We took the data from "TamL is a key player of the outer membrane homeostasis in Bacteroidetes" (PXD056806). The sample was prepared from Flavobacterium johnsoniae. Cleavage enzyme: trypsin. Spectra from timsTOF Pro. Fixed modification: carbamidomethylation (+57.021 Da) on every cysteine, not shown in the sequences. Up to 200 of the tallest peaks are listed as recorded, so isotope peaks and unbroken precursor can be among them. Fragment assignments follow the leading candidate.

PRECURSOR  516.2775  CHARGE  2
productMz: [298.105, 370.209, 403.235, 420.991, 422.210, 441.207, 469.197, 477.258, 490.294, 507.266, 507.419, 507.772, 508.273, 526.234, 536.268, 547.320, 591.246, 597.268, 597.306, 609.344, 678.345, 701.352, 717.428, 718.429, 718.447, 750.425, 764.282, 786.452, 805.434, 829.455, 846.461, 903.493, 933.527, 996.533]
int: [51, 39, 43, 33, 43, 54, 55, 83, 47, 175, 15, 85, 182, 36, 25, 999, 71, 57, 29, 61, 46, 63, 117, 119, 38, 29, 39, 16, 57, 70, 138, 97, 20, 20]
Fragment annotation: y4 (490.294), y5 +G (547.320), y7 +GL (717.428), y8 +E (846.461), y9 +G (903.493), y8-NH3 (829.455), b3-NH3 (298.105), prec-H2O^2 (507.266), prec-H2O^2 M+1 (507.772)
Call: QGEGLGTLTR
Match confidence: 50%
Next best: QGEGIGTLTR (50%)
Measured neutral mass: 1030.540 Da